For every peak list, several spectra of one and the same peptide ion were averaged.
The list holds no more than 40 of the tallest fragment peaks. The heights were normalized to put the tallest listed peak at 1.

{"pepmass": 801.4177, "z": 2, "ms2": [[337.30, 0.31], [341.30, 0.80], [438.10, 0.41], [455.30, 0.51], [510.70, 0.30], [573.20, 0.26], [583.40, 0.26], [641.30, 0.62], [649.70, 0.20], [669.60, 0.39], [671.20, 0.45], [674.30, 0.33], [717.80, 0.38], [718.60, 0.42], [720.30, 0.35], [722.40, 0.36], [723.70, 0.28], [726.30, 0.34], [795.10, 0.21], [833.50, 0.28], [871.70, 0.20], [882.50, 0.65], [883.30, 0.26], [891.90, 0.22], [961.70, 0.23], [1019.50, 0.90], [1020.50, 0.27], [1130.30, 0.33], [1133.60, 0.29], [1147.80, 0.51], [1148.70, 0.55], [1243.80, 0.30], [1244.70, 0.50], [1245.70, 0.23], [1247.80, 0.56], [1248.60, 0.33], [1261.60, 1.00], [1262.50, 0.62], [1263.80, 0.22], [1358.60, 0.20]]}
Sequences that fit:
- KPEVEHLQGENPPK, 99%
Mods: none
Chemical formula: C70H112N20O23
Bonds covered: 9 of 13
Source protein: Cell division cycle protein 48 (cdc48, Q9P3A7)
Labelled peaks:
* 337.30 = b3-H2O
* 341.30 = y3
* 455.30 = y4
* 510.70 = y9(2+)
* 583.40 = b5
* 641.30 = y6
* 720.30 = b6
* 833.50 = b7
* 882.50 = y8
* 961.70 = b8
* 1019.50 = y9
* 1020.50 = y9 isotope
* 1147.80 = b10
* 1148.70 = y10
* 1247.80 = y11
* 1261.60 = b11
* 1262.50 = b11 isotope
* 1358.60 = b12

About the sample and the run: Sample source (organism): Schizosaccharomyces pombe. Fragmentation method: CID. Fragment masses are of low resolution, good to about 0.5 m/z.